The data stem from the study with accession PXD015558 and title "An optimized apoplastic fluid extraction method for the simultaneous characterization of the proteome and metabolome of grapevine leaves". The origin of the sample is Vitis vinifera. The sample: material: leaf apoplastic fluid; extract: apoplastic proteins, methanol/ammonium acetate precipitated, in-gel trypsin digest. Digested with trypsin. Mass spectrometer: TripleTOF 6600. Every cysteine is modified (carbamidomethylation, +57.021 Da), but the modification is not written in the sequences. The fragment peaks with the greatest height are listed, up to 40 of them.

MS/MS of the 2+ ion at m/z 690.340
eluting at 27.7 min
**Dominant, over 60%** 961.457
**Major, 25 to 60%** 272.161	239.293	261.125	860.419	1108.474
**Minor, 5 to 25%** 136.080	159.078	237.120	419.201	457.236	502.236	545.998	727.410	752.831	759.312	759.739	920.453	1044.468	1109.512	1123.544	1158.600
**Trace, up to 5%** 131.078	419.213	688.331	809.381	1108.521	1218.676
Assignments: [(688.33, "y5"), (860.42, "y7"), (961.46, "y8"), (1108.52, "y9"), (159.08, "b2"), (272.16, "b3"), (419.20, "b4"), (502.24, "b5-18"), (131.08, "a2"), (261.13, "LM[Oxidation] internal")]
Peptide: SALM[Oxidation]TTAYTNYK
Assignment confidence: 0.90
Could also be: none
Elemental formula: C60H94N14O21S
Calculated mass: 1378.6439 Da
Share of listed intensity explained: 48%
Residues the ladder does not order: S1-A2, T6-A7, Y8-K12